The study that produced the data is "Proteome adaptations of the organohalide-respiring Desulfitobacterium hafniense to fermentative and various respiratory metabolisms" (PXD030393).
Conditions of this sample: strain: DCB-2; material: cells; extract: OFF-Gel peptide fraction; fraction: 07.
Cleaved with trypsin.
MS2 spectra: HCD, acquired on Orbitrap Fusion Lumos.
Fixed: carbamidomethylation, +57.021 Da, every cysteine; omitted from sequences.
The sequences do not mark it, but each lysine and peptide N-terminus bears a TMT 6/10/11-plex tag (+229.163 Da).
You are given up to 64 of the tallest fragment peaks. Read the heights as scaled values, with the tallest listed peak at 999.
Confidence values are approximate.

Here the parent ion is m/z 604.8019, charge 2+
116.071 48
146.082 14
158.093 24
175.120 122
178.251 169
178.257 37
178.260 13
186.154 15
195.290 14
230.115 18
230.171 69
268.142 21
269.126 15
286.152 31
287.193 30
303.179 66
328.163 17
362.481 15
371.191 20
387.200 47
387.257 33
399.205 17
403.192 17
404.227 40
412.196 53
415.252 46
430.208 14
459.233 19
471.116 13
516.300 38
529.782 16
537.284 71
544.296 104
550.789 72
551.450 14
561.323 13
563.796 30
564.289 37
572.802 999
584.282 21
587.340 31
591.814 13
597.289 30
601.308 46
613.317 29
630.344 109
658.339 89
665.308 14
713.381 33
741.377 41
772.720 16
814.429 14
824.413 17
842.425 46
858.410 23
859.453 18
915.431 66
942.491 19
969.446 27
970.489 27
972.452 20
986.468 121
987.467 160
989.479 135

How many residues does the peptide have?
The peptide is 8 residues long.

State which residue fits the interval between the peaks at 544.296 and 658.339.
Peak-to-peak difference 114.043; matches asparagine (N), residue mass 114.043.

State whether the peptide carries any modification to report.
Yes. Modification entry: oxidation on M5.

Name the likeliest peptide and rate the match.
GQENM(ox)TQR (confidence 0.99)

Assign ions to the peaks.
y1: 175.120
y2: 303.179
y3: 404.227
y5: 665.308
b1: 287.193
b2: 415.252
b3: 544.296
b4: 658.339
y1-NH3: 158.093
y2-NH3: 286.152
y3-NH3: 387.200
y5-CH4SO: 601.308
y7-CH4SO: 858.410
b5-CH4SO: 741.377
b6-CH4SO: 842.425
b7-CH4SO: 970.489
a2: 387.257
a3: 516.300
a4: 630.344
prec-CH4SO²⁺: 572.802
cleaved tag: 230.171

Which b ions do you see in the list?
b1, b2, b3 and b4.

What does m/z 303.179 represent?
m/z 303.179: y2, the last 2 residues (QR), charge 1+.

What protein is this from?
Stage 0 sporulation protein A homolog (Dhaf_3481, B8FQ38), residues 88 to 95.